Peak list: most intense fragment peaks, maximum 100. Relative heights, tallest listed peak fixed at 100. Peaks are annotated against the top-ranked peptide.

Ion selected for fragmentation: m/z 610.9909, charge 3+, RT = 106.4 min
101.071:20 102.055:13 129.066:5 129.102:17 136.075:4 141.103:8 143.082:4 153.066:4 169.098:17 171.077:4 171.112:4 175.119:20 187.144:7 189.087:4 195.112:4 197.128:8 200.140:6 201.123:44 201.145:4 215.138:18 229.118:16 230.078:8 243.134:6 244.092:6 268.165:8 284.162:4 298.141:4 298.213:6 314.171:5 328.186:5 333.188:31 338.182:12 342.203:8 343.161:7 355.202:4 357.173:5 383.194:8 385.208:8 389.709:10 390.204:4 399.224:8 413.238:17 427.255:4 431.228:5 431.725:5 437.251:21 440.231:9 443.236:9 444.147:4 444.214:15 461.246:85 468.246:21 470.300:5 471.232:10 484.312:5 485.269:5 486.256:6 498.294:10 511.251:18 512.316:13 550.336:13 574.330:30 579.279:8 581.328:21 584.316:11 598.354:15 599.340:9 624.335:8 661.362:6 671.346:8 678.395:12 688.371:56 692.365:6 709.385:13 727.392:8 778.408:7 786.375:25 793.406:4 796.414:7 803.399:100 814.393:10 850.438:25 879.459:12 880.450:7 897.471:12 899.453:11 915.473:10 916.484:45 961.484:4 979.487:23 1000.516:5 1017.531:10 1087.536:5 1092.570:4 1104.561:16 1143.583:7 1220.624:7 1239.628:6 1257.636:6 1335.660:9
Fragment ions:
175.119 y1 +R
333.188 y3 +SA
461.246 y4 +Q
574.330 y5 +I
688.371 y6 +N
803.399 y7 +D
916.484 y8 +L
1017.531 y9 +T
1104.561 y10 +S
243.134 b2 +EL
486.256 b4 +KD
599.340 b5 +L
727.392 b6 +Q
915.473 b8 +ST
1143.583 b10 +LD
1257.636 b11 +N
793.406 b14++ +IQS
443.236 y4-H2O
444.214 y4-NH3
671.346 y6-NH3
786.375 y7-NH3
899.453 y8-NH3
1087.536 y10-NH3
468.246 b4-H2O
581.328 b5-H2O
709.385 b6-H2O
796.414 b7-H2O
897.471 b8-H2O
1239.628 b11-H2O
102.055 a1
215.138 a2
171.077 ST-H2O internal
189.087 ST internal
201.123 DL-CO internal
229.118 DL internal
230.078 DN internal
343.161 LDN internal
357.173 DLQ internal
470.300 LKDL internal
485.269 KDLQ internal
101.071 Imm-Q
Interpretation: ELKDLQSTLDNIQSAR (firm, 99%)
PTMs: none; Theoretical neutral mass: 1829.9483 Da; Error: +1.4 ppm; Explained intensity: 60%; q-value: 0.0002; Species: Saccharomyces cerevisiae; Precursor neutral mass: 1829.951 Da; Order not fixed by the main ion series: E1-L2, K3-D4

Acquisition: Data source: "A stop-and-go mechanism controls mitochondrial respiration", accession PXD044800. The sample comes from Saccharomyces cerevisiae. Conditions of this sample: material: mitochondria. The proteins underwent trypsin digestion. Acquired on Orbitrap Exploris 480.